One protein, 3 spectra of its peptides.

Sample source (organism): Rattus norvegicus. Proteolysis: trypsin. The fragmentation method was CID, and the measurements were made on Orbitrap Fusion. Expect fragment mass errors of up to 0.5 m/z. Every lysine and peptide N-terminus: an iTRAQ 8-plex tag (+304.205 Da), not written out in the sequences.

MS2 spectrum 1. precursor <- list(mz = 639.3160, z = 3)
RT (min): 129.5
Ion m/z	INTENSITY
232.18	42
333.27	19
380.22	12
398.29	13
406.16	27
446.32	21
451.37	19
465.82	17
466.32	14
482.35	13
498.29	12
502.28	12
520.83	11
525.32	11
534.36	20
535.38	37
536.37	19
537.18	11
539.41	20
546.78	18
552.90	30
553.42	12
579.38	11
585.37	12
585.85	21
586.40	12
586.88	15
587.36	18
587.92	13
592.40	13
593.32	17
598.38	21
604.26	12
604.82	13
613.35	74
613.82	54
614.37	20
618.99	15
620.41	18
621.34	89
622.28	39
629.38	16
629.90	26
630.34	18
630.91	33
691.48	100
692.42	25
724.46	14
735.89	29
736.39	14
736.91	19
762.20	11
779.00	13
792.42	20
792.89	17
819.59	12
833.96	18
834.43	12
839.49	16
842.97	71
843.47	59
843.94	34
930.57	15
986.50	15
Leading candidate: MVGVPAAFDMM(+15.99)LTGR
Match confidence: strong
Lower-ranked matches: MVGVPAAFDM(+15.99)MLTGR [very weak]
These differ only in where the modification sits.
Assignments, taking the likeliest candidate:
y2: 232.18
y3: 333.27
y4: 446.32
y5: 593.32
y6: 724.46
y7: 839.49
y8: 986.50
y11++: 613.35
b2: 535.38
b3: 592.40
b7: 930.57
b7++: 465.82
b8++: 539.41
b11++: 735.89
b12++: 792.42
b13++: 842.97
b4 or y13++: 691.48

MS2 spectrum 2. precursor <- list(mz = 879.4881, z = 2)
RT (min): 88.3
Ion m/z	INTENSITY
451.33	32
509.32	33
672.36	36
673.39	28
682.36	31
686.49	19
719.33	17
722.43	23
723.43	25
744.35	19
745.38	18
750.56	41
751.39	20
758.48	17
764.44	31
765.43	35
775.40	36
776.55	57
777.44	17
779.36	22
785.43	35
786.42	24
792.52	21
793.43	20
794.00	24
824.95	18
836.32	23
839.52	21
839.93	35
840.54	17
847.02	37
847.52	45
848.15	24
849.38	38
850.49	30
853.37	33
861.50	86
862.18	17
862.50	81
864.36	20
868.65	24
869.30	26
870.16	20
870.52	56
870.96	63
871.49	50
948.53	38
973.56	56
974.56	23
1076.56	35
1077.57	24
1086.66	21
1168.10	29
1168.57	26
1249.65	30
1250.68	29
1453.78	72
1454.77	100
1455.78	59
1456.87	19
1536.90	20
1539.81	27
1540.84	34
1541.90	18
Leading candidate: GFYIYQSGSK
Match confidence: very strong
Assignments:
y1: 451.33
y4: 682.36
y6: 973.56
y7: 1086.66
y8: 1249.65
b2: 509.32
b3: 672.36
b4: 785.43
b5: 948.53
b6: 1076.56
y5-H2O: 792.52
p-H2O++: 870.52
y6 13C: 974.56
b6 13C: 1077.57
y8 13C: 1250.68

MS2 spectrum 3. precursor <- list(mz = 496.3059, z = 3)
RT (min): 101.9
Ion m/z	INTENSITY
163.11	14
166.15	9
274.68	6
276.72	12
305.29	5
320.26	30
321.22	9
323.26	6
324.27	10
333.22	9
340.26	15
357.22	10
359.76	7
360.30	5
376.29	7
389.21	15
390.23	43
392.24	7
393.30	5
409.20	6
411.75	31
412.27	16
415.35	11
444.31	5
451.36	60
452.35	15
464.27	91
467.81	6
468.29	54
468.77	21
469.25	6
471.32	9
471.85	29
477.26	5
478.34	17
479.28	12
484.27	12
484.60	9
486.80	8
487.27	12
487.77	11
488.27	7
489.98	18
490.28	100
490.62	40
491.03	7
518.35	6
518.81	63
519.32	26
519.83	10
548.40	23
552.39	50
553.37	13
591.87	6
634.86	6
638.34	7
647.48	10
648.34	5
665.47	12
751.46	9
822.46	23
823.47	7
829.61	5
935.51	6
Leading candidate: FGELALTK
Match confidence: very strong
Assignments:
y1: 451.36
y2: 552.39
y2++: 276.72
y3: 665.47
y3++: 333.22
y6++: 489.98
y7++: 518.35
b3: 638.34
b4: 751.46
b4++: 376.29
b5: 822.46
b5++: 411.75
b6: 935.51
b6++: 468.29
y3-H2O: 647.48
y4-H2O++: 359.76
p-H2O+++: 490.62
y2 13C: 553.37
y3-H2O 13C: 648.34
b5 13C: 823.47

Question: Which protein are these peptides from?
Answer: Trifunctional enzyme subunit alpha, mitochondrial (Hadha, Q64428).

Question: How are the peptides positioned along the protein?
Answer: MVGVPAAFDMMLTGR (191-205), FGELALTK (327-334), GFYIYQSGSK (635-644).

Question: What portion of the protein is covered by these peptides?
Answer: Coverage by residue: 33 of 763 (4%).